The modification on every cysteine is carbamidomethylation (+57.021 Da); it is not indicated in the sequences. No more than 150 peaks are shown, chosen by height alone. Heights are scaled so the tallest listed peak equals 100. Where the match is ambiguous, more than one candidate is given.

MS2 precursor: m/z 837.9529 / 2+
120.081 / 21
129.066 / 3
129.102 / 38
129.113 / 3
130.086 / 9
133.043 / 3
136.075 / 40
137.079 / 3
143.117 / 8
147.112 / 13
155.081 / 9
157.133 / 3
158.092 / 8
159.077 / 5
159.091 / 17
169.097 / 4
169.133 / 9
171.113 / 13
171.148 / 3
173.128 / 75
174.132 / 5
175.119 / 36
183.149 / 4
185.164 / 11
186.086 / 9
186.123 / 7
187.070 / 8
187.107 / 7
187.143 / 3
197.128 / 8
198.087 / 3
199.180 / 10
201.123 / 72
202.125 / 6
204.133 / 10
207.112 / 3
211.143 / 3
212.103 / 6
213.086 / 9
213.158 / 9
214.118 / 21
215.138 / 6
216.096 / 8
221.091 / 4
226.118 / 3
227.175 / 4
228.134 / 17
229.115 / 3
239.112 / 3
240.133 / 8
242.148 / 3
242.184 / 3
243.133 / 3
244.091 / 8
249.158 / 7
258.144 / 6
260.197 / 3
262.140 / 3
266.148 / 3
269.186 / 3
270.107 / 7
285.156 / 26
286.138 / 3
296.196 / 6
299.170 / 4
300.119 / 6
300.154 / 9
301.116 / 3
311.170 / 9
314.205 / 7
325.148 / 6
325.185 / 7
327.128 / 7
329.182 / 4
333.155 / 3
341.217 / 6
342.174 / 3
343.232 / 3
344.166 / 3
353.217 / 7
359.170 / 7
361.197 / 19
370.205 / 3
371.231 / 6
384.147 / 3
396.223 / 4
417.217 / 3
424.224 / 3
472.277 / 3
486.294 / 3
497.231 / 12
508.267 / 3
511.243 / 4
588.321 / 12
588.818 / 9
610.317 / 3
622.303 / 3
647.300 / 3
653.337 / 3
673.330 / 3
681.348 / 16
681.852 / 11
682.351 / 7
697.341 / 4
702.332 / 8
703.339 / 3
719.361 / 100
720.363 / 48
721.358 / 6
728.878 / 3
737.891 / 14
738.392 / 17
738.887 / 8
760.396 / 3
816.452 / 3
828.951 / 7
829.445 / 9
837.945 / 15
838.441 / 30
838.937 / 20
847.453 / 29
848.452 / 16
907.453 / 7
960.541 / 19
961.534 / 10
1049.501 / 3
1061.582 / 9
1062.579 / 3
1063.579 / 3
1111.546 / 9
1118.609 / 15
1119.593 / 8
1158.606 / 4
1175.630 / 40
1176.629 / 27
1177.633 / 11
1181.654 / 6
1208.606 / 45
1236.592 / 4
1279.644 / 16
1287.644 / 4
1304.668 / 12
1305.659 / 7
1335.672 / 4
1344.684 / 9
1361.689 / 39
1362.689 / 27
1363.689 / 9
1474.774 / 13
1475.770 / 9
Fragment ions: imm. F at 120.081 | imm. R at 129.113 | LG-CO internal at 143.117 | y1-NH3 at 158.092 | GT internal at 159.077 | imm. W at 159.091 | LG internal at 171.113 | a2 at 173.128 | a2 M+1 at 174.132 | y1 at 175.119 | GE internal at 187.070 | TL-CO internal at 187.143 | TL-H2O internal at 197.128 | GGT-H2O internal at 198.087 | LL-CO internal at 199.180 | b2 at 201.123 | b2 M+1 at 202.125 | PN internal at 212.103 | TL internal at 215.138 | GGT internal at 216.096 | LL internal at 227.175 | LK internal at 242.184 | GEG internal at 244.091 | b3-H2O at 296.196 | LGE internal at 300.154 | b3 at 314.205 | GGTL internal at 329.182 | a4 at 343.232 | y2-NH3 at 344.166 | b4-H2O at 353.217 | PNF internal at 359.170 | y2 at 361.197 | b4 at 371.231 | y3 at 508.267 | y10++ at 588.321 | y10++ M+1 at 588.818 | y4 at 622.303 | y12++ at 681.348 | y12++ M+1 at 681.852 | y12++ M+2 at 682.351 | b8-H2O at 697.341 | y5-NH3 at 702.332 | y5-NH3 M+1 at 703.339 | y5 at 719.361 | y5 M+1 at 720.363 | y13-H2O++ at 728.878 | y13++ at 737.891 | y13++ M+1 at 738.392 | y13++ M+2 at 738.887 | parent-H2O++ at 828.951 | parent-NH3++ at 829.445 | parent++ at 837.945 | y6 at 847.453 | y6 M+1 at 848.452 | y7 at 960.541 | y8 at 1061.582 | y8 M+1 at 1062.579 | y8 M+2 at 1063.579 | y9 at 1118.609 | y10-NH3 at 1158.606 | y10 at 1175.630 | y10 M+1 at 1176.629 | y10 M+2 at 1177.633 | y11-NH3 at 1287.644 | y11 at 1304.668 | y12 at 1361.689 | y12 M+1 at 1362.689 | y12 M+2 at 1363.689 | y13 at 1474.774 | y13 M+1 at 1475.770
Possible sequences:
  SLLGEGGTLKPNFWR 0.99
Molecular formula: C77H119N21O21
Precursor mass error: +1.4 ppm
Backbone bonds with an ion: 13 of 14
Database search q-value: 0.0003
Precursor neutral mass: 1673.891 Da

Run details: Multi-omics study (metagenomics, metatranscriptomics, metabolomics and metaproteomics) of fecal microbiomes from people with Parkinson's disease, people with idiopathic REM sleep behaviour disorder (a prodrome of Parkinson's disease) and healthy controls. These runs are label-free metaproteomics of stool samples, aimed at functional differences of the gut microbiome between the groups. The sample: organism: human gut metagenome; material: feces. Protease used: trypsin. The measurements were made on Q Exactive HF.